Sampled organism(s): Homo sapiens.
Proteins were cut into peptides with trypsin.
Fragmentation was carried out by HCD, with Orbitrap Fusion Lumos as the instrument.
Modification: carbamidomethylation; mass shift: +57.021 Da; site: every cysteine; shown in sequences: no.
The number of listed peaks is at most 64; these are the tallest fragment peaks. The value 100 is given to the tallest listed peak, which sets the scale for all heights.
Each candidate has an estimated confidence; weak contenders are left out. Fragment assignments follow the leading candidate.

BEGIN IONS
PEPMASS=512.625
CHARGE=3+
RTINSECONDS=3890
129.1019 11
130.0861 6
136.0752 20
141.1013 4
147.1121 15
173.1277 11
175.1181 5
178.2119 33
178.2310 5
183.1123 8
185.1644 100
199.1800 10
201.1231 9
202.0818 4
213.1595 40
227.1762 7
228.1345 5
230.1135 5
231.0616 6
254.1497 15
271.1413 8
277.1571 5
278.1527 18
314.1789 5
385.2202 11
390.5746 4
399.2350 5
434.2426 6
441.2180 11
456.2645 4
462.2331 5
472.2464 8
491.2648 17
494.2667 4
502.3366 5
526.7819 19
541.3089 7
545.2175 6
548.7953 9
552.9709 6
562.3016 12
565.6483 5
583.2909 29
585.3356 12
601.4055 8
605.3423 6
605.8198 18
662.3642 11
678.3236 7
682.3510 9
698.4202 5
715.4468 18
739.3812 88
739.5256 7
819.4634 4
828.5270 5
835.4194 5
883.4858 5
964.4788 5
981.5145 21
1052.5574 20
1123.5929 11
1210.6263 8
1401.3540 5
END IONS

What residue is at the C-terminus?
K (lysine).

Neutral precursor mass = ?
1534.853 Da, where the mass equals 3 times (m/z − 1.00728).

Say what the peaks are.
y1 = 147.1121, y2 = 278.1527, y3 = 441.2180, y5 = 583.2909, y6 = 682.3510, y7 = 739.3812, y8 = 981.5145, y8 2+ = 491.2648, y9 = 1052.5574, y9 2+ = 526.7819, y10 = 1123.5929, y10 2+ = 562.3016, y11 = 1210.6263, y11 2+ = 605.8198, y12 2+ = 662.3642, b2 = 213.1595, y1-H2O = 129.1019, y1-NH3 = 130.0861, y8-NH3 = 964.4788, a2 = 185.1644, int(IS-CO) = 173.1277, int(IS-H2O) = 183.1123, int(II-CO) = 199.1800, int(IS) = 201.1231, int(II) = 227.1762, int(GVA) = 228.1345, int(SAA) = 230.1135, int(AAK(gg)) = 385.2202, int(K(gg)GV) = 399.2350, imm(Y) = 136.0752

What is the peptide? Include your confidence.
1) VIISAAK(gg)GVAAYMK, firm, 99%

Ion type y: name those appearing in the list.
y1, y2, y3, y5, y6, y7, y8, y9, y10, y11 and y12.

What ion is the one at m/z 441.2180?
At m/z 441.2180 the ion is y3, which denotes the last 3 residues (YMK), charge 1+.